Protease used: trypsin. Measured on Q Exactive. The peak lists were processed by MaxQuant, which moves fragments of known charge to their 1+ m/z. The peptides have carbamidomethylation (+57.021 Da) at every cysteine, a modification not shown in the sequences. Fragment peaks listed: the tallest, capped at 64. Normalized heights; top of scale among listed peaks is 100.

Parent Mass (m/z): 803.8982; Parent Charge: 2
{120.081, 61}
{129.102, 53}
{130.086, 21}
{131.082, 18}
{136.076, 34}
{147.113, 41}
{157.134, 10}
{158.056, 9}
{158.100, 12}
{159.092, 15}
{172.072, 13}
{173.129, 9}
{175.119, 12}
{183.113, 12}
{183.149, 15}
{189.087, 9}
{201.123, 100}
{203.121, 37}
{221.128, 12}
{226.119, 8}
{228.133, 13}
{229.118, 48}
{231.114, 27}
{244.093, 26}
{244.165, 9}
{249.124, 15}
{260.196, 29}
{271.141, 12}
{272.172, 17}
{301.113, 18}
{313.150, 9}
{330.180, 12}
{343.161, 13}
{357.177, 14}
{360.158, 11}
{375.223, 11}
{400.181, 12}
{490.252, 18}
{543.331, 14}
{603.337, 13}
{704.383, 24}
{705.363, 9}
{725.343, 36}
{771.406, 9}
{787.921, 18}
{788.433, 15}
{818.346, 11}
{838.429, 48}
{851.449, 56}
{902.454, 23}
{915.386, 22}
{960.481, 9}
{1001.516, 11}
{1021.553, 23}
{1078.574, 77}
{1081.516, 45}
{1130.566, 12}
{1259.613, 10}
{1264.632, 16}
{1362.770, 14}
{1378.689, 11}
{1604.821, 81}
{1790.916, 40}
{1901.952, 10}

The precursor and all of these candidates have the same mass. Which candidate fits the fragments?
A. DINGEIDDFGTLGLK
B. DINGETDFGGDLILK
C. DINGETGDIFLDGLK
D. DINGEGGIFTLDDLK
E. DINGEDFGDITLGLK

DINGEGGIFTLDDLK, candidate D.

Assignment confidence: 99%
Annotation: 120.081 F immonium, 129.102 y1-H2O, 130.086 y1-NH3, 147.113 y1, 201.123 a2, 228.133 int GGI, 229.118 b2, 244.093 int GEG, 260.196 y2, 301.113 int NGE, 343.161 b3, 357.177 int EGGI, 375.223 y3, 400.181 b4, 490.252 y4, 603.337 y5, 704.383 y6, 851.449 y7, 1021.553 y9, 1078.574 y10, 1264.632 y12, 1378.689 y13